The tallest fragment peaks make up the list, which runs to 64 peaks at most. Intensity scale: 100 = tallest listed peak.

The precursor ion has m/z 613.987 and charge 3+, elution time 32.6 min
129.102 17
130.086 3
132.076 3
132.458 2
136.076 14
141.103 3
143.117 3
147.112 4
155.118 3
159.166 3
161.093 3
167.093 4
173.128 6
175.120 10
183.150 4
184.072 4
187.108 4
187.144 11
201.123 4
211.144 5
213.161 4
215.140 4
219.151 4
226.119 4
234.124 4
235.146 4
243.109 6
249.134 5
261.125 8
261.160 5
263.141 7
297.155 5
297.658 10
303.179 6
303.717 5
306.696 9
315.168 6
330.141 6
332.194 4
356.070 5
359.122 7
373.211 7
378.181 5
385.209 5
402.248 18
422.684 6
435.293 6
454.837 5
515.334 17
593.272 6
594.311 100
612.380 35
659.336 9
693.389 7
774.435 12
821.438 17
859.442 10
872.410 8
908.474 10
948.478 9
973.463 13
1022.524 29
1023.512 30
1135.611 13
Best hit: LSNQYVINSGAVPH[+57.0215]QR
ID confidence: strong, 90%
Chemical formula: C79H126N26O25; Calculated monoisotopic mass: 1838.9387 Da; Share of listed intensity explained: 41%; Cleavages seen: 11 of 15; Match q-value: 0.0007; Species: Candida albicans; Measured neutral mass: 1838.939 Da
Labelled peaks: 136.076: immonium Y, 173.128: a2, 175.120: y1, 201.123: b2, 249.134: y3(2+), 297.155: b3-18, 297.658: y4(2+), 303.179: y2, 315.168: b3, 330.141: internal SNQ, 594.311: y4, 693.389: y5, 821.438: y7, 908.474: y8, 1022.524: y9, 1135.611: y10

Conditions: The biological source of the sample is Candida albicans. The study develops mass spectrometry and bioinformatics pipelines to detect low-level amino acid misincorporation across the Candida albicans proteome. It compares a wild-type strain with an engineered strain that misincorporates leucine at high levels at CUG codons. Each lysate was split into 8 gel fractions, and the fractions were reinjected using exclusion lists. The digestion used trypsin. Run on Q Exactive.